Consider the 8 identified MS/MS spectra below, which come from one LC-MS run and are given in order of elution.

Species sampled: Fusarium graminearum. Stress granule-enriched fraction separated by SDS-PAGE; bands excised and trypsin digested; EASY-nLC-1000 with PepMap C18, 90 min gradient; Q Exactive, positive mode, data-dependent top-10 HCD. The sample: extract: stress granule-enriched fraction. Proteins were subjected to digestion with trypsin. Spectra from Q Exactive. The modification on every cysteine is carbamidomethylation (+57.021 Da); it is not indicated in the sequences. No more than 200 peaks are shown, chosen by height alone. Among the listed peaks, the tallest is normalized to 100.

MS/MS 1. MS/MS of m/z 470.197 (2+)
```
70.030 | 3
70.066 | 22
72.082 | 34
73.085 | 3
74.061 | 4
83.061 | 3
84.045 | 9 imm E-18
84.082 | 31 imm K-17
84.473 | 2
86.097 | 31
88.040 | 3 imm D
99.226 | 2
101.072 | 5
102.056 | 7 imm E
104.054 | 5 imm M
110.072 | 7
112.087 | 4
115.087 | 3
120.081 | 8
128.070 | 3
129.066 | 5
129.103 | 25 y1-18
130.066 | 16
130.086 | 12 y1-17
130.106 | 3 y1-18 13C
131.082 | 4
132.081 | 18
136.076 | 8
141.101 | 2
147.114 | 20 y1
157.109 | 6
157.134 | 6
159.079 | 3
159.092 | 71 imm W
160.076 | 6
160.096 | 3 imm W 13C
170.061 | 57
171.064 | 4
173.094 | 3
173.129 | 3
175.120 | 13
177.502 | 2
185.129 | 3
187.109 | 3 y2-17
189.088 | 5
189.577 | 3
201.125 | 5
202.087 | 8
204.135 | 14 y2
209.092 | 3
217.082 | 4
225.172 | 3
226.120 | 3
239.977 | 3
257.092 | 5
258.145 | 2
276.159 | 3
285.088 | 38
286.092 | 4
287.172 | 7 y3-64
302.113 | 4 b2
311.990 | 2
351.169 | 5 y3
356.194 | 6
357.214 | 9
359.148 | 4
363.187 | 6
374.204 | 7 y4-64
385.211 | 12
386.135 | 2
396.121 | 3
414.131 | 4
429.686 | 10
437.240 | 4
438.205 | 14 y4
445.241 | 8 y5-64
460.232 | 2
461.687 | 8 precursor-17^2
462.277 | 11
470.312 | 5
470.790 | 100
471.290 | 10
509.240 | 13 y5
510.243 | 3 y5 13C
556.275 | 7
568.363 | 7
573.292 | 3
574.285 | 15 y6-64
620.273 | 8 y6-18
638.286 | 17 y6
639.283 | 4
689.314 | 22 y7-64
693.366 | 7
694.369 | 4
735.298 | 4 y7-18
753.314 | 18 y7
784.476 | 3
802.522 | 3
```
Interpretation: WDEASM[+15.9949]GK, probability 0.99
Protein match: NAD-dependent epimerase/dehydratase domain-containing protein (FUG_LOCUS257649, A0A2H3FTY9)

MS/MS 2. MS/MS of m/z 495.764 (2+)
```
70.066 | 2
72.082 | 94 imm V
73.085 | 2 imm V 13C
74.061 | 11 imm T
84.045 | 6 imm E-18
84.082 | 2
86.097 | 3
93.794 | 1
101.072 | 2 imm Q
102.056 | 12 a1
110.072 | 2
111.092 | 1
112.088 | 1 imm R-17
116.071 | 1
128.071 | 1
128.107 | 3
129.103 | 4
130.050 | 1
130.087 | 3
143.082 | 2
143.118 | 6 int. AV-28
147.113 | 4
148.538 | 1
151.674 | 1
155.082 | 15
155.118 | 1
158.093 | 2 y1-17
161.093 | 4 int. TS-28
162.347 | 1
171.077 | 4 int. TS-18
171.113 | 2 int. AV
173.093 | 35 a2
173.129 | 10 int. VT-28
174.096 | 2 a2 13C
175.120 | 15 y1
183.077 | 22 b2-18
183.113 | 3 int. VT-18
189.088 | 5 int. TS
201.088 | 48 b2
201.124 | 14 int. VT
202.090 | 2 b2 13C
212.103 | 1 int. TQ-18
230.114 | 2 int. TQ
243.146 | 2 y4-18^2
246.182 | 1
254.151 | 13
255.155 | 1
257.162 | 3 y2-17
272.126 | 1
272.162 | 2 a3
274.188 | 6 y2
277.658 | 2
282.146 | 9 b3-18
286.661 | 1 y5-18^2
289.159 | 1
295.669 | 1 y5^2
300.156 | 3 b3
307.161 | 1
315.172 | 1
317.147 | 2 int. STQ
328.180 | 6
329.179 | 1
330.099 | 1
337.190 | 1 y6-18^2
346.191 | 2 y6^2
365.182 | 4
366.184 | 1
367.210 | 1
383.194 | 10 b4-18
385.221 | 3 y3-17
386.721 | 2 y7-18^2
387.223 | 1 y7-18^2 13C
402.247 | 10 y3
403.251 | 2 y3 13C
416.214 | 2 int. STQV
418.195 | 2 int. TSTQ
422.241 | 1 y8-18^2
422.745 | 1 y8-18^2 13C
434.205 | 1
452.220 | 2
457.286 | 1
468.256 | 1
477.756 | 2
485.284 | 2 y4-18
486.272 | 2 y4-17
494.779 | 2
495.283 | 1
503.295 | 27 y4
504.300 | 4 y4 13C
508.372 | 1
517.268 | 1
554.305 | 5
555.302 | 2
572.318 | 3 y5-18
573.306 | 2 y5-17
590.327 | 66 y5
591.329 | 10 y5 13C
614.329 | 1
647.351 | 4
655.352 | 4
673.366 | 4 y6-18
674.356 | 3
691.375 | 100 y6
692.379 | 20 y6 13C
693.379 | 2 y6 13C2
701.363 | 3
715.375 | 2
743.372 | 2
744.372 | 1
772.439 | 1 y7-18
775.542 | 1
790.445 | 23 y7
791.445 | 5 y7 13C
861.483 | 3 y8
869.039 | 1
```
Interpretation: EAVTSTQVR, probability 0.99
Protein match: biotin synthase (FUG_LOCUS431632, A0A4E9EF55)

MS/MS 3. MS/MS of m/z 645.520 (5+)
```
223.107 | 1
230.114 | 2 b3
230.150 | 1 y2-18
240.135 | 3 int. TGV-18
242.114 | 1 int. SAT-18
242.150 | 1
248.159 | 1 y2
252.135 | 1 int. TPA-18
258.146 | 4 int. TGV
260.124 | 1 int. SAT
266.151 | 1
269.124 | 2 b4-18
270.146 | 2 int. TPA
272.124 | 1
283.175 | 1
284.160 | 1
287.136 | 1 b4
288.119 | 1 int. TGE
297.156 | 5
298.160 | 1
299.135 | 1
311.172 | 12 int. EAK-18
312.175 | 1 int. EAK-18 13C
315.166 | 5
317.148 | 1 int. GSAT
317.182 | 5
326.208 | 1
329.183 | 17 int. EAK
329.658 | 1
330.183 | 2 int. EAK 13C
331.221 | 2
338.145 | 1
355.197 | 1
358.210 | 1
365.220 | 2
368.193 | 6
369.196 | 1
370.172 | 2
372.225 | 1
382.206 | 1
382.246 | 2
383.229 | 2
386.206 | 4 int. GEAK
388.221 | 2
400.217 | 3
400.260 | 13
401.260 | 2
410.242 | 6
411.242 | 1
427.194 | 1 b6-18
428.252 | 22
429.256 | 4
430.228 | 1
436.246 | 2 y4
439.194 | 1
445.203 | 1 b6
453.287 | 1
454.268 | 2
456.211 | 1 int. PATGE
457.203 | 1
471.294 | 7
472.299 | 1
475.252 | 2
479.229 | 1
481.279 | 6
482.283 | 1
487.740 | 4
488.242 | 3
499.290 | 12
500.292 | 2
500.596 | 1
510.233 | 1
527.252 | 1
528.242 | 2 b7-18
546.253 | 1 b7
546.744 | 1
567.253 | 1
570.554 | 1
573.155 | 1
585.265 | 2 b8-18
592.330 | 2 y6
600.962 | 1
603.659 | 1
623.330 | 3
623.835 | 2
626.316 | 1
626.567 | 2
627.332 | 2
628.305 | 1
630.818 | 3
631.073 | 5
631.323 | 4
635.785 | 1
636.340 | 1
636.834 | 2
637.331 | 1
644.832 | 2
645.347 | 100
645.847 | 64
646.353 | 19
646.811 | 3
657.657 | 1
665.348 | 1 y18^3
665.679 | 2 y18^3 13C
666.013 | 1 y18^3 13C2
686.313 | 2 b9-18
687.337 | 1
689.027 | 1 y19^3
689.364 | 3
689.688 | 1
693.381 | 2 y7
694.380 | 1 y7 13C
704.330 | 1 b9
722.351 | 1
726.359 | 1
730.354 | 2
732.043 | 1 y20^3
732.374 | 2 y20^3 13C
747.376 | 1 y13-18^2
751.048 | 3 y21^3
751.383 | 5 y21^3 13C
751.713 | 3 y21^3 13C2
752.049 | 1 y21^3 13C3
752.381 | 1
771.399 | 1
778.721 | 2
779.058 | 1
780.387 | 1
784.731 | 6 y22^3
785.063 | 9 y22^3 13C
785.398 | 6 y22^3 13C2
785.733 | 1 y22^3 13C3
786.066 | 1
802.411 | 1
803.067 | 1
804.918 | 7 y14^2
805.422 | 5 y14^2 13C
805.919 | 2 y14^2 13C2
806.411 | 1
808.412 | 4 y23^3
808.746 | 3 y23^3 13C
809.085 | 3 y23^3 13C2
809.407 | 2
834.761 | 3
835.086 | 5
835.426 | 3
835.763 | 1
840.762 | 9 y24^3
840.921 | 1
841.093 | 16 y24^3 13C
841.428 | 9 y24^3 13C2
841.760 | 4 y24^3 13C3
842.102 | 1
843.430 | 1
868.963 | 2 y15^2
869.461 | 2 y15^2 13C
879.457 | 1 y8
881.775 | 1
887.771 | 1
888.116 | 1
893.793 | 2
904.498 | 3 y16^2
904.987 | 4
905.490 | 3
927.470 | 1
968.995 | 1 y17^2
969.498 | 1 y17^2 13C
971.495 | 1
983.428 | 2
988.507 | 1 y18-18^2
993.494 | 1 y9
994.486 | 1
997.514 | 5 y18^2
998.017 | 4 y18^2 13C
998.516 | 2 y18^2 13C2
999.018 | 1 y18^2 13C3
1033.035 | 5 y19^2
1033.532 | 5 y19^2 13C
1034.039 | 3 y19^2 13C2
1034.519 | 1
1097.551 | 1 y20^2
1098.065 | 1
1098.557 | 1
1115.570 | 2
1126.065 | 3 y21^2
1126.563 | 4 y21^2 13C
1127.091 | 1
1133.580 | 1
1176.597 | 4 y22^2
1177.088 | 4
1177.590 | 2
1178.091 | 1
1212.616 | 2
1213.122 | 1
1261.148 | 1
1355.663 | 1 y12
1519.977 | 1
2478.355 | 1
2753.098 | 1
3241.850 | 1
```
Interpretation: SAAGSATGTPATGEAGEAKPRPQHNWTGVSTTK, probability 0.99
Protein match: Ribosome maturation protein SDO1 (FUG_LOCUS507897, A0A2H3FHM4)

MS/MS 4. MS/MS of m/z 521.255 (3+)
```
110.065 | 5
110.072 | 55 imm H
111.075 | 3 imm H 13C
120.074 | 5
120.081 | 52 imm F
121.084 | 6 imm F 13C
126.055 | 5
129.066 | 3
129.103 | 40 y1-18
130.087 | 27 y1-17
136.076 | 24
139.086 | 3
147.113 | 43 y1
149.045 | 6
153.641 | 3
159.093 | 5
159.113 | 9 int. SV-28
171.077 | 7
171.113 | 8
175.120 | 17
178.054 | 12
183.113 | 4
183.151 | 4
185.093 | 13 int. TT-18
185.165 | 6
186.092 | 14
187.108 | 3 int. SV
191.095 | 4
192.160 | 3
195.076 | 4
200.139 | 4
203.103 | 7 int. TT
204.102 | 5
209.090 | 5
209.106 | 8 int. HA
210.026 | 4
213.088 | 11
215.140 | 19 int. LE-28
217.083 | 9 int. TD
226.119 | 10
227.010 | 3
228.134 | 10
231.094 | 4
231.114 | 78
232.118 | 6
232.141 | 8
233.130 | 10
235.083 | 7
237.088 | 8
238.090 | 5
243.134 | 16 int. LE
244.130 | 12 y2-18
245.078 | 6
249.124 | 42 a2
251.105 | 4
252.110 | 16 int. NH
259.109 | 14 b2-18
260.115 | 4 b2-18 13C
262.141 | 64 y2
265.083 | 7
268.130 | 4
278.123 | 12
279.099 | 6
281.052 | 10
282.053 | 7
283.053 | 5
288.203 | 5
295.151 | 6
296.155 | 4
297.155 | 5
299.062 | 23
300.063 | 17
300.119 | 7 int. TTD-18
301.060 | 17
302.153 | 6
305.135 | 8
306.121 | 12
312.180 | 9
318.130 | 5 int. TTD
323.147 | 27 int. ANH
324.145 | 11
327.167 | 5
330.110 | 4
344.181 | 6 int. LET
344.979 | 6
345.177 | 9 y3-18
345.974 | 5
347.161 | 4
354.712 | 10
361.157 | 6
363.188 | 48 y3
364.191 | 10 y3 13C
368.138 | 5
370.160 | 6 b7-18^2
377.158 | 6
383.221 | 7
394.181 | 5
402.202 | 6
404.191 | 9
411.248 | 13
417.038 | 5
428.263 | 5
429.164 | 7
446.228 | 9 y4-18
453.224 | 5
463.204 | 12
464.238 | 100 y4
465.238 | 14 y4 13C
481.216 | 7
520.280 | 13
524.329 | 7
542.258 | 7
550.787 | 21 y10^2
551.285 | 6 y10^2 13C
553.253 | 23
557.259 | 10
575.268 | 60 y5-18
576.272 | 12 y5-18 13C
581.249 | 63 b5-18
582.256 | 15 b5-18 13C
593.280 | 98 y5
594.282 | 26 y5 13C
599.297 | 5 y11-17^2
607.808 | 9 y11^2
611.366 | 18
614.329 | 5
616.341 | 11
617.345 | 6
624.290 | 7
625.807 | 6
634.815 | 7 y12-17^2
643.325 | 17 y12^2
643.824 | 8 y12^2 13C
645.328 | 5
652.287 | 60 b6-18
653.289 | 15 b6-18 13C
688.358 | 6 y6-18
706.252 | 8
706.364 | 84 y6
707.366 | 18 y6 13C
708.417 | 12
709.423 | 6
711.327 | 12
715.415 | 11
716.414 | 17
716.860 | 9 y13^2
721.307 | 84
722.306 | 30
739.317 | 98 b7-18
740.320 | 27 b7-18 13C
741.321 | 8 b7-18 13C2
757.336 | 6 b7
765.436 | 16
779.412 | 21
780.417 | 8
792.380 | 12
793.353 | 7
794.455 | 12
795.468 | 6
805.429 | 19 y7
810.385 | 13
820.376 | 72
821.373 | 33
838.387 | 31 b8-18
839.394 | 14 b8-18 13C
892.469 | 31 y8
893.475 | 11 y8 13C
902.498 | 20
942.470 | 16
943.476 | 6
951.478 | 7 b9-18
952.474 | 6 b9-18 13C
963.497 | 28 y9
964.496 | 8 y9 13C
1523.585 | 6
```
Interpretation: EFANHASVLETTDK, probability 0.99

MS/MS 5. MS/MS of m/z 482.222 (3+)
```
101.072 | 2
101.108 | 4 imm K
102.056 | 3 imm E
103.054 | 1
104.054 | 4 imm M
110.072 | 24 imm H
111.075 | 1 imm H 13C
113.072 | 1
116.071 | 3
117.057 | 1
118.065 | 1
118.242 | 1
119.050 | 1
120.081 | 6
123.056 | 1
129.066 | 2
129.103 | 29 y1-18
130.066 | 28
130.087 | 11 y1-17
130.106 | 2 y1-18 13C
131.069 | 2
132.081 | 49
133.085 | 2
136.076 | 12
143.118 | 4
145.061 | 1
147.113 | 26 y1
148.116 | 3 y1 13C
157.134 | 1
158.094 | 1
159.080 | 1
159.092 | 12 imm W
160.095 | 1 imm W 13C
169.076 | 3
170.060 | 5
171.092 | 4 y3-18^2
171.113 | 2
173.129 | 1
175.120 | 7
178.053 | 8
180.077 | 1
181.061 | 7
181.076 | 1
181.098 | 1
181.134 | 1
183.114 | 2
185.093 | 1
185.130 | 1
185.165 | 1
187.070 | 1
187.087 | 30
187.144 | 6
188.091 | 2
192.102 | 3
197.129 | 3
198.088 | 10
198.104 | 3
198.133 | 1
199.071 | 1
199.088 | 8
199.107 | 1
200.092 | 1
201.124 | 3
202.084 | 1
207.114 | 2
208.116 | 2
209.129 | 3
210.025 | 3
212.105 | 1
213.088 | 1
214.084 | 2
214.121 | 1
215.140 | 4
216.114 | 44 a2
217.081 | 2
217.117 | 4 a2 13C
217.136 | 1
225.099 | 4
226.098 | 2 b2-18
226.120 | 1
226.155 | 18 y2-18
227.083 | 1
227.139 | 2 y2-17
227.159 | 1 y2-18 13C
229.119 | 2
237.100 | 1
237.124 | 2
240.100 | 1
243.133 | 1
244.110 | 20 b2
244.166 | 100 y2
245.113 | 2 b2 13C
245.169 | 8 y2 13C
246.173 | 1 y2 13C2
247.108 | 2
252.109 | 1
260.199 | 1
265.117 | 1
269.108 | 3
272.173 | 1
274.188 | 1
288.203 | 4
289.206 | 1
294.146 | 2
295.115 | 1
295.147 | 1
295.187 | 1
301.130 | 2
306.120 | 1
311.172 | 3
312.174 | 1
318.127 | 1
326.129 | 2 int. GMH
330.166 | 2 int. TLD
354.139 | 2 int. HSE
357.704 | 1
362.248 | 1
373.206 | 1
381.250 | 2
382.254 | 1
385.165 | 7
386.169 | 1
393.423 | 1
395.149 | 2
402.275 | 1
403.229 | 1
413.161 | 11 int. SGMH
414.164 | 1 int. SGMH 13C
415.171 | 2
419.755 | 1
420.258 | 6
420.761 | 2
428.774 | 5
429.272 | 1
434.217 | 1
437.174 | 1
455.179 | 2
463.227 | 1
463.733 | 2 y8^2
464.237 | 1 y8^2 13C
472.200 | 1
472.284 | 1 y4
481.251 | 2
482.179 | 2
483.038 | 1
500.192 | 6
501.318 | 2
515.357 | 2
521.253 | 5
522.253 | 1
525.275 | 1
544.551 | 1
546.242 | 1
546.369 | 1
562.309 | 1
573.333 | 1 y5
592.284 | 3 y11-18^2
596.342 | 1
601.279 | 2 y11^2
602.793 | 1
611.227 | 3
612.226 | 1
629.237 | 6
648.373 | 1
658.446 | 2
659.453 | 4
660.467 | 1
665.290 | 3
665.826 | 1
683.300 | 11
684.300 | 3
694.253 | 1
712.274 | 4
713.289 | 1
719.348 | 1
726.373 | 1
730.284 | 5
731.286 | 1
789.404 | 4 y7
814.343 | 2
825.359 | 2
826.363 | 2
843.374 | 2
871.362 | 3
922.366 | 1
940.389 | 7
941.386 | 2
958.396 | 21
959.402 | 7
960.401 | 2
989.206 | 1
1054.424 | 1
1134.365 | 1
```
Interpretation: GWSGMHSETLDPK, probability 0.98
Protein match: Fe2OG dioxygenase domain-containing protein (FUG_LOCUS244972, A0A2H3FV83)

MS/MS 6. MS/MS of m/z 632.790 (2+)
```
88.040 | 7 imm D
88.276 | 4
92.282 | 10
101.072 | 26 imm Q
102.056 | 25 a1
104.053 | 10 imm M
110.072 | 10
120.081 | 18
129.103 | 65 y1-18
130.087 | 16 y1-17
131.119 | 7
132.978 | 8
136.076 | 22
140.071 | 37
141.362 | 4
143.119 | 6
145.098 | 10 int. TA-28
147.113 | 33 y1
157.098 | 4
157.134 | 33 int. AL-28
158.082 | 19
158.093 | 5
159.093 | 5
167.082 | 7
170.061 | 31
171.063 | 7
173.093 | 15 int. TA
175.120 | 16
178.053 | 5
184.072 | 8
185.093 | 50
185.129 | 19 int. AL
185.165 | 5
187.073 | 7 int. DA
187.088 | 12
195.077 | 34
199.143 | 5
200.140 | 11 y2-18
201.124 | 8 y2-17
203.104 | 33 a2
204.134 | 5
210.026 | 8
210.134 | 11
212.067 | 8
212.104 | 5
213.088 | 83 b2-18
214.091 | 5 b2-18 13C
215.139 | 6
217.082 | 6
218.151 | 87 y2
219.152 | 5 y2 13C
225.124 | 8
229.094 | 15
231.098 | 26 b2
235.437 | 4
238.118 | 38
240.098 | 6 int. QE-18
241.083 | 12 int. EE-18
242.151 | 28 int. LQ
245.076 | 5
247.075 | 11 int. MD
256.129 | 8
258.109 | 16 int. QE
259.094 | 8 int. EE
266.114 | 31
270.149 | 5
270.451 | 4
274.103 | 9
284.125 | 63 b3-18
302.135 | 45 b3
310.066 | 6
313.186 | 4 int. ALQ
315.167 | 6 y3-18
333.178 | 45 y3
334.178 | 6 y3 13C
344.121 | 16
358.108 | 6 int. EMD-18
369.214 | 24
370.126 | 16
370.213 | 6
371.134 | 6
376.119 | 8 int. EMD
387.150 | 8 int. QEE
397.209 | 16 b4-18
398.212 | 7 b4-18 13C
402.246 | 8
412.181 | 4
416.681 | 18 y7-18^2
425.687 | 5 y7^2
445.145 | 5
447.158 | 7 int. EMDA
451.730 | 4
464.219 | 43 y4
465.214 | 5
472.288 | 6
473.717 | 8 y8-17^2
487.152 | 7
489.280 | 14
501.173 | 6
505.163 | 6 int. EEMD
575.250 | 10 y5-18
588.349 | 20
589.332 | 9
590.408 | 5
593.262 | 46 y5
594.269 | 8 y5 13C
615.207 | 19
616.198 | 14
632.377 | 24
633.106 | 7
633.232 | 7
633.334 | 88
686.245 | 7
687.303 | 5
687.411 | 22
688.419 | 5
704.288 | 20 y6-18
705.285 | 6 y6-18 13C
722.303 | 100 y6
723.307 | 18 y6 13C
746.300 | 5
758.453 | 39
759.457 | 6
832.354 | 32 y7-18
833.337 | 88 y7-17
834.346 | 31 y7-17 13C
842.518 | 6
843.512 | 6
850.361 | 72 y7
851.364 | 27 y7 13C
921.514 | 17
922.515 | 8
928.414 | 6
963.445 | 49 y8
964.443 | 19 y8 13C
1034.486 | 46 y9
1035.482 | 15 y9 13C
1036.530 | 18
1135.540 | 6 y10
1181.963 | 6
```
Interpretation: ETALQEEMDAK, probability 0.99
Protein match: Ribosomal protein L19 (FUG_LOCUS179150, A0A4V6J709)

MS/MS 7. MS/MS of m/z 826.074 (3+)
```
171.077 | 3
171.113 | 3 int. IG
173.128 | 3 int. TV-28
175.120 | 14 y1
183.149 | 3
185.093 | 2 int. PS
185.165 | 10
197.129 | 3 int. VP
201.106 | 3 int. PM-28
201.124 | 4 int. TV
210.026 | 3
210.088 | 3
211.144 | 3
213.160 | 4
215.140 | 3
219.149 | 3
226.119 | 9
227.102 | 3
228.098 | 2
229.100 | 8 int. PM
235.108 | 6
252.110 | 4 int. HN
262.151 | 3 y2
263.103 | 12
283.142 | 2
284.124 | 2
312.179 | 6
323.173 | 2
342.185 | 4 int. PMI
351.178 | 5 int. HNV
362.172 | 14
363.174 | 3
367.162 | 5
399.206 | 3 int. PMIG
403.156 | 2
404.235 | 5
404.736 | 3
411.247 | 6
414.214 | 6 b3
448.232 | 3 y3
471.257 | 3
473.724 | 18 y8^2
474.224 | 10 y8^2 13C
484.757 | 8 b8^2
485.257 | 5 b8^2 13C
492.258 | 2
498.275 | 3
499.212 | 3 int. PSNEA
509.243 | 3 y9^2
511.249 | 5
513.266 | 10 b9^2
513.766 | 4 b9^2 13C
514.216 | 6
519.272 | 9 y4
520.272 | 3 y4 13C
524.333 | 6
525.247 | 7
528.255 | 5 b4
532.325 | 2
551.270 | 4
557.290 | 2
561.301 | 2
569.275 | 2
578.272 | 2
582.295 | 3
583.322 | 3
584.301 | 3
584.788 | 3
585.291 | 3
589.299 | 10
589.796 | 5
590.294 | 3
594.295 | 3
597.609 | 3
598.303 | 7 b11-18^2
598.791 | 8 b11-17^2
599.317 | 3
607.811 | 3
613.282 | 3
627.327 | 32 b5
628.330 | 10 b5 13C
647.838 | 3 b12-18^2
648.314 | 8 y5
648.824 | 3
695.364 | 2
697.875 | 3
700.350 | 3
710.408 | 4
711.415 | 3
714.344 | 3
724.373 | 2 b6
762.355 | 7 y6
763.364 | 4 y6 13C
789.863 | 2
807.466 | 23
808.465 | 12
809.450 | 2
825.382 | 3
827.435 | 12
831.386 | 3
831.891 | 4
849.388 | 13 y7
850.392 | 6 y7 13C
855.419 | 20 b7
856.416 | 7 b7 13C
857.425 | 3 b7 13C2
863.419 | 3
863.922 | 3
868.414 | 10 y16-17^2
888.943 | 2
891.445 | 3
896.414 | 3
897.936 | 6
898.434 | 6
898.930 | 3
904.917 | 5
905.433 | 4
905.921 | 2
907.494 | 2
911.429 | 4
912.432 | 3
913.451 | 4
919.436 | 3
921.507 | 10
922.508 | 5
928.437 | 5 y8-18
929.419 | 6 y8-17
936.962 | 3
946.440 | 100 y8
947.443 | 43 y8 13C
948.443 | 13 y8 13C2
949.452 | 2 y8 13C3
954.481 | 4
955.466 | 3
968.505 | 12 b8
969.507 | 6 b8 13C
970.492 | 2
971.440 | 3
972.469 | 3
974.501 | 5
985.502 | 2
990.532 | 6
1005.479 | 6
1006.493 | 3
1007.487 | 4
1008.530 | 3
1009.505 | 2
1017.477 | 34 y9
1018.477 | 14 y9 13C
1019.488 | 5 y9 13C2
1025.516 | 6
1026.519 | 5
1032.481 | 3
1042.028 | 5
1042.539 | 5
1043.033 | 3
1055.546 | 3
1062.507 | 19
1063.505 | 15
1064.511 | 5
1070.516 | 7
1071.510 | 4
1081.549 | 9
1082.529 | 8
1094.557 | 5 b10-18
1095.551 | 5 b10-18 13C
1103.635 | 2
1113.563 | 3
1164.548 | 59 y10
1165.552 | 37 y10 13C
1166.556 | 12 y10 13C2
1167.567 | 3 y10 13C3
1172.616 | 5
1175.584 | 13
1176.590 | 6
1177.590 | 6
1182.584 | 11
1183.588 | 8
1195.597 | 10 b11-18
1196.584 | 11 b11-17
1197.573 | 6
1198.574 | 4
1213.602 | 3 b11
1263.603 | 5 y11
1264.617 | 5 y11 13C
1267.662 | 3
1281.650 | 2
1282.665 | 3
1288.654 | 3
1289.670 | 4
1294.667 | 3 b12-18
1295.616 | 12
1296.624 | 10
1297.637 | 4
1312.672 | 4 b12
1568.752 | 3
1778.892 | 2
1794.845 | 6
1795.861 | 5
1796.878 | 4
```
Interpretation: YIHNVPMIGSTVFAPSNEAWSR, probability 0.99
Protein match: FAS1 domain-containing protein (FUG_LOCUS220910, A0A2H3GWL7)

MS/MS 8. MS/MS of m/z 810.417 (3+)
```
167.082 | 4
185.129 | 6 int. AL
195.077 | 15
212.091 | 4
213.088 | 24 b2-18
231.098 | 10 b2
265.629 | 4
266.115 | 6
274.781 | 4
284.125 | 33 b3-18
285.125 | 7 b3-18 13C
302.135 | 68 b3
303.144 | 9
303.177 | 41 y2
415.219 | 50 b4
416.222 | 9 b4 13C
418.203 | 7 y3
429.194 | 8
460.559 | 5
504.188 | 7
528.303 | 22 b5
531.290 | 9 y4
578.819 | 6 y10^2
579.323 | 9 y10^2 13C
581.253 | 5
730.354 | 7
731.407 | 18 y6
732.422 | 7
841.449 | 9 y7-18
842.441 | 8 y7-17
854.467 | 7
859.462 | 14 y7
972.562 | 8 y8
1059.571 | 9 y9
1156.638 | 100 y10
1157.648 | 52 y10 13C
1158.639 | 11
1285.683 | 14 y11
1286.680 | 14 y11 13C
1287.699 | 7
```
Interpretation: [+42.0106]-STALISTEDALEPSLQSLLDQR, probability 0.99
Protein match: ArsA/GET3 Anion-transporting ATPase-like domain-containing protein (FUG_LOCUS179131, A0A2H3H172)